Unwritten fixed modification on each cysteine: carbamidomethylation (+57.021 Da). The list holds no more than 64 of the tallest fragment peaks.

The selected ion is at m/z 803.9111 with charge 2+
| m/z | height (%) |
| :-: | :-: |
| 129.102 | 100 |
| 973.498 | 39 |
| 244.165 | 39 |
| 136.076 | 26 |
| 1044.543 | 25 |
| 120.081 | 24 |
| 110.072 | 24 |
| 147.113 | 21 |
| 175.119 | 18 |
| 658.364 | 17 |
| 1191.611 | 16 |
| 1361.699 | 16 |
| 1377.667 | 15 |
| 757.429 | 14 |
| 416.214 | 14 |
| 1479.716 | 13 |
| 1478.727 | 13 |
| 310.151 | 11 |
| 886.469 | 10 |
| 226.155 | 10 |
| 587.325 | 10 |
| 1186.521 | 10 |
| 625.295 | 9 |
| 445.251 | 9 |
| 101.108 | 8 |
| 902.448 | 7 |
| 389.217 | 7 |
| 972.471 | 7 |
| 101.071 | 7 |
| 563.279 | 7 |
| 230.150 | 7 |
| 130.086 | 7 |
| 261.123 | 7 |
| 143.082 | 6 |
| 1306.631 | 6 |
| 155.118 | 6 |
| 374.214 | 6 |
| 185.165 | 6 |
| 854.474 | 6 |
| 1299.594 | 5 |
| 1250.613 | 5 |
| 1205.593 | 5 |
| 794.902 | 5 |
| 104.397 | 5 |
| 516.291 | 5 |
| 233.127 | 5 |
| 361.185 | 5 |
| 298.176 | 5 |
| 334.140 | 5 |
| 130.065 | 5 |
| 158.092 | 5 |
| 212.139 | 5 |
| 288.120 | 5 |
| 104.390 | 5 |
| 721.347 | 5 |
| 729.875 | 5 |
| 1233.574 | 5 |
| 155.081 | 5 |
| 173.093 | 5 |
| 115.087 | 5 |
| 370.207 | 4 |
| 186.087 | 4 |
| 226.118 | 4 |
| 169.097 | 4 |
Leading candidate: KTADFASEVAAAAAGRA
Probability correct: 0.99
Precursor error: -2.1 ppm | Protein: Elongation factor Ts (tsf, Q7WJ93) | Protein's organism: Bordetella bronchiseptica
Ion assignments:
- y4, 374.214
- y5, 445.251
- y6, 516.291
- y7, 587.325
- y8, 658.364
- y9, 757.429
- y10, 886.469
- y11, 973.498
- y12, 1044.543
- y13, 1191.611
- y14, 1306.631
- y15, 1377.667
- y16, 1478.727
- b2, 230.150
- b4, 416.214
- b5, 563.279
- b7, 721.347
- b2-H2O, 212.139
- a1, 101.108
- parent-H2O++, 794.902
- int(TAD), 288.120
- int(ADF), 334.140
- Imm-F, 120.081

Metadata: Species sampled: Bordetella bronchiseptica. The sample: material: cells; medium: Stainer-Scholte medium. Proteolysis: trypsin. Run on Q Exactive.